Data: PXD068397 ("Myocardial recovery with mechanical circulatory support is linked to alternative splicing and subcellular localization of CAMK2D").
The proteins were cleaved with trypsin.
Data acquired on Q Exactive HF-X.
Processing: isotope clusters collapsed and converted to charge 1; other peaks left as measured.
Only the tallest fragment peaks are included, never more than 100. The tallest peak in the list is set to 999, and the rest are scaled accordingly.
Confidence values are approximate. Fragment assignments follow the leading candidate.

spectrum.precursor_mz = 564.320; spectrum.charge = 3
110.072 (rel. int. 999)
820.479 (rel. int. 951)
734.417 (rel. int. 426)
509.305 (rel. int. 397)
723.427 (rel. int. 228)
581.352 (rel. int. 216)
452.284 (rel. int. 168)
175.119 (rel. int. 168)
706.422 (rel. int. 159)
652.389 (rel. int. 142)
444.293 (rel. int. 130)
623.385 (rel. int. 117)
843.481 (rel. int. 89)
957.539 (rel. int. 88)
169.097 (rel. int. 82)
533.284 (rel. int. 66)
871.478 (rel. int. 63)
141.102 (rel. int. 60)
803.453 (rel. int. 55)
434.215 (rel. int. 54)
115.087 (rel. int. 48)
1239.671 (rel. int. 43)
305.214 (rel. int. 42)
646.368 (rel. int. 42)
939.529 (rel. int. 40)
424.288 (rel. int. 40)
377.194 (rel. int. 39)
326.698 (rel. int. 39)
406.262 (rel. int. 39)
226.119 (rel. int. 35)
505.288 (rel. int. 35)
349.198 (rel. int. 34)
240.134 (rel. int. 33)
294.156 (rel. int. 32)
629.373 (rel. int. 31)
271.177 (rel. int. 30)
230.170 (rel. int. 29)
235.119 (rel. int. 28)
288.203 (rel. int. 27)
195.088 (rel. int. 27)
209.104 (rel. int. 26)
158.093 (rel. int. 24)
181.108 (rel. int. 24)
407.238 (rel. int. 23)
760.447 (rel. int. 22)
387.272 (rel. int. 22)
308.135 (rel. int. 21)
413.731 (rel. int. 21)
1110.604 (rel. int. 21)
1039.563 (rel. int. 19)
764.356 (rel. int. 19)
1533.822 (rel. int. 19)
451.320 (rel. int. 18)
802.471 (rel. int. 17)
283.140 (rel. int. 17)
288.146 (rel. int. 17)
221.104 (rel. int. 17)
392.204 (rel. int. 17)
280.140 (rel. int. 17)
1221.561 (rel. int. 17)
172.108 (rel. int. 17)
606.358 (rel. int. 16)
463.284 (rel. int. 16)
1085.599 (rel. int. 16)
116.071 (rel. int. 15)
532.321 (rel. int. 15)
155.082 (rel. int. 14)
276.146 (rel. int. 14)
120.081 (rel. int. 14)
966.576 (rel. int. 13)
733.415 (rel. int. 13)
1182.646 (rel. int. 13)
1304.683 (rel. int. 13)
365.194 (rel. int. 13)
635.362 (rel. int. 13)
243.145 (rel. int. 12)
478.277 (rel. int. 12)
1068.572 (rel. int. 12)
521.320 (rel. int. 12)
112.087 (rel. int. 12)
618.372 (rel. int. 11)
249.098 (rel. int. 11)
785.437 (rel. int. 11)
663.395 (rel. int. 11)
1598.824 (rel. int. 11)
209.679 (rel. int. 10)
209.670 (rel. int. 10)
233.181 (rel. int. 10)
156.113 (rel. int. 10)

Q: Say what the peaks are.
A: 175.119 (y1 +R), 288.203 (y2 +L), 387.272 (y3 +V), 444.293 (y4 +G), 581.352 (y5 +H), 652.389 (y6 +A), 326.698 (y6^2), 723.427 (y7 +A), 820.479 (y8 +P), 957.539 (y9 +H), 1085.599 (y10 +Q), 1182.646 (y11 +P), 1239.671 (y12 +G), 452.284 (b1 +(+304.21)-F), 509.305 (b2 +G), 606.358 (b3 +P), 734.417 (b4 +Q), 871.478 (b5 +H), 1039.563 (b7 +PA), 1110.604 (b8 +A), 1304.683 (b10 +HG), 158.093 (y1-NH3), 271.177 (y2-NH3), 635.362 (y6-NH3), 803.453 (y8-NH3), 1068.572 (y10-NH3), 424.288 (a1), 706.422 (a4), 843.481 (a5), 141.102 (PA-CO internal), 155.082 (GP internal), 169.097 (PA internal), 181.108 (AH-CO internal), 195.088 (HG internal), 209.104 (AH internal), 226.119 (PQ internal), 235.119 (HP internal), 240.134 (PAA internal), 280.140 (AAH internal), 283.140 (GPQ internal), 294.156 (HGV internal), 365.194 (AHGV internal), 377.194 (HPAA internal), 407.238 (HGVL internal), 434.215 (QHPA internal), 533.284 (PAAHGV internal), 110.072 (immonium H), 112.087 (immonium R-NH3), 120.081 (immonium F), 305.214 (whole tag)

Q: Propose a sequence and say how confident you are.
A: (+304.21)-FGPQHPAAHGVLR
Match confidence: 0.99
Next best: nothing close

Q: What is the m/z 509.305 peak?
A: m/z 509.305, ion b2, the first 2 residues (FG), charge 1+.

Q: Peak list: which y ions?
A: y1, y2, y3, y4, y5, y6, y7, y8, y9, y10, y11 and y12.